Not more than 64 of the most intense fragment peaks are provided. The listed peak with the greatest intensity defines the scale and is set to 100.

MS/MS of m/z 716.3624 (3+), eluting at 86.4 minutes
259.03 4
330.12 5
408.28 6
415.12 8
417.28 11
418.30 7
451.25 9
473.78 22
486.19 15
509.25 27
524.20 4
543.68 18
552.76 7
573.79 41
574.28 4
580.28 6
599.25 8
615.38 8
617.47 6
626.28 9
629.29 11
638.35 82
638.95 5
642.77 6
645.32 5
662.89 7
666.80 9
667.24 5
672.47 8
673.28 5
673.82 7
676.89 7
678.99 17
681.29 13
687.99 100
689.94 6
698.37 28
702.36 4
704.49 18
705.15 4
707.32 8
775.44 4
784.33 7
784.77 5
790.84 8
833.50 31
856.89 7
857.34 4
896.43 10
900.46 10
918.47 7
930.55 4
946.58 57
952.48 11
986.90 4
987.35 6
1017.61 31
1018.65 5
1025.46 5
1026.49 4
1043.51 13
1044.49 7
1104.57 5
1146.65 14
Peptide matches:
- (tmtpro)-NPVSESWFTNTYELR - 0.90
Mods: a TMTpro tag on the N-terminus; Monoisotopic mass: 2146.0656 Da; Share of listed intensity explained: 16%; Bonds covered: 9 of 14; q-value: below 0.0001; Protein match: Membrane protein (KY5_3837, A0A291QBM4); Precursor neutral mass: 2146.065 Da
Interpreted peaks: 417.28 -> y3 | 543.68 -> b7-H2O^2 | 552.76 -> b7^2 | 580.28 -> y4 | 626.28 -> b8^2 | 676.89 -> b9^2 | 681.29 -> y5 | 702.36 -> b4 | 896.43 -> y7 | 900.46 -> b6-H2O | 918.47 -> b6 | 930.55 -> b13^2 | 1043.51 -> y8 | 1044.49 -> y8 isotope | 1104.57 -> b7

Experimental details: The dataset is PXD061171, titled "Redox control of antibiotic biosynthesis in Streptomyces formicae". Sampled organism(s): Streptomyces formicae. Sample conditions: material: whole-cell biomass; medium: SFM agar; time: 5 days growth. The peptides result from digestion with trypsin. The instrument in this experiment was Orbitrap Eclipse; ions were fragmented by CID. MS2 resolution: low (0.5 m/z tolerance).